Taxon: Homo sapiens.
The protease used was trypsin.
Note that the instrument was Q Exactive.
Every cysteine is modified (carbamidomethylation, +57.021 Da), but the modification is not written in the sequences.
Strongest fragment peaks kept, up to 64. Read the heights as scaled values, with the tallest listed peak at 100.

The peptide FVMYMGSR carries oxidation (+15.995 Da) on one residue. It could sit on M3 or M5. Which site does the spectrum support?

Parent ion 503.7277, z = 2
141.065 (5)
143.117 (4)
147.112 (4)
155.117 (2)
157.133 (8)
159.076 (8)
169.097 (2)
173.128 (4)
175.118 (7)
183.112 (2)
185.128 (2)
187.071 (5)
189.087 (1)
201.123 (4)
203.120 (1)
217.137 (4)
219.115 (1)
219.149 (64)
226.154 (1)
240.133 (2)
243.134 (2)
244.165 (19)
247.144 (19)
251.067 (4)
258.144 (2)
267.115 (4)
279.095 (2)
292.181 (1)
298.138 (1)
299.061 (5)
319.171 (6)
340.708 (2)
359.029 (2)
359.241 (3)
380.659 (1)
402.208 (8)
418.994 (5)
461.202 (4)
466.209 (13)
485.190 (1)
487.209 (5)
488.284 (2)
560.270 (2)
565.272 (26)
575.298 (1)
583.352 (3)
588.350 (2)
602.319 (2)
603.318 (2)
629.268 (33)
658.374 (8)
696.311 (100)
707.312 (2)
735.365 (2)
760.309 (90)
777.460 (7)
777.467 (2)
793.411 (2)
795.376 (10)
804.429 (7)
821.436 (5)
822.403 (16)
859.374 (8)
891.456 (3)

Ion(s) y4 at 466.209 and y5 at 629.268: match for M5, no match for M3. The site is M5: FVMYM(ox)GSR.

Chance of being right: 0.99
Matched peaks: 175.12 is y1 +R, 319.17 is y3 +GS, 466.21 is y4 +M(ox), 629.27 is y5 +Y, 760.31 is y6 +M, 380.66 is y6++, 859.37 is y7 +V, 247.14 is b2 +FV, 402.21 is y4-CH4SO, 565.27 is y5-CH4SO, 696.31 is y6-CH4SO, 795.38 is y7-CH4SO, 219.15 is a2